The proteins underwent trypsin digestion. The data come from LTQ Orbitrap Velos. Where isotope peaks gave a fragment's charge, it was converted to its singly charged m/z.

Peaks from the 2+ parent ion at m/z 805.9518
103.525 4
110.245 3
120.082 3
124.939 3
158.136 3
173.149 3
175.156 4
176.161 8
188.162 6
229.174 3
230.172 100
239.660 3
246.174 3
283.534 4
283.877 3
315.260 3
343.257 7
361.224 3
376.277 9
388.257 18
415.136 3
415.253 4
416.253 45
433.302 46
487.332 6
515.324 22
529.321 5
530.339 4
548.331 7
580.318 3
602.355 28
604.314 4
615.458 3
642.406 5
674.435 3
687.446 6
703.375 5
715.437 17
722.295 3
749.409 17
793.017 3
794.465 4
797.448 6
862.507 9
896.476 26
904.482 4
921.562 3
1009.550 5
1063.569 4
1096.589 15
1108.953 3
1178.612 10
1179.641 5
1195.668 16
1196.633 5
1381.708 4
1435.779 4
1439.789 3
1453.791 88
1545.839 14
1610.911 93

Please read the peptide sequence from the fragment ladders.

The precursor ion (m/z 805.9518, charge 2+) has a neutral mass of 1609.889 Da.

y ladder from the C-terminus, baseline water + proton = 19.018:
y1 376.277: +357.259 = K(+229.16)
y2 433.302: +57.025 = G
y3 548.331: +115.029 = D
y5 749.409: +201.078 = a gap that fits N + S (order open)
y6 896.476: +147.067 = F
y7 1009.550: +113.074 = L/I
y8 1096.589: +87.039 = S
y9 1195.668: +99.079 = V
MH+ minus the last y ion: 415.23 = W with the terminal +229.16

With a proton (1.007) as the starting point, the b ladder from the N-terminus reads:
b1 416.253: +415.246 = W with the terminal +229.16
b2 515.324: +99.071 = V
b3 602.355: +87.031 = S
b4 715.437: +113.082 = L/I
b5 862.507: +147.070 = F
b7 1063.569: +201.062 = a gap that fits N + S (order open)
b8 1178.612: +115.043 = D
Subtracting water and the last b ion from MH+: 414.27 = a gap that fits G + K(+229.16) (order open)

What the steps support is (+229.16)-WVSLF[201.062]DGK(+229.16); they leave the rest open. Any L could be I.

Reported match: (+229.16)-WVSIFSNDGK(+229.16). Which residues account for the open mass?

- SN: calculated 201.075, observed 201.062
Its calculated mass is 1609.887 Da, and the precursor gives 1609.889.

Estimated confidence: 0.99
Labelled peaks:
imm. F	120.082
whole tag	230.172
y_1	376.277
a_1	388.257
b_1	416.253
y_2	433.302
a_2	487.332
b_2	515.324
y_3	548.331
b_3	602.355
a_4	687.446
b_4	715.437
y_5	749.409
prec-NH3^2+	797.448
b_5	862.507
y_6	896.476
y_7	1009.550
b_7	1063.569
y_8	1096.589
b_8	1178.612
y_9	1195.668
prec	1610.911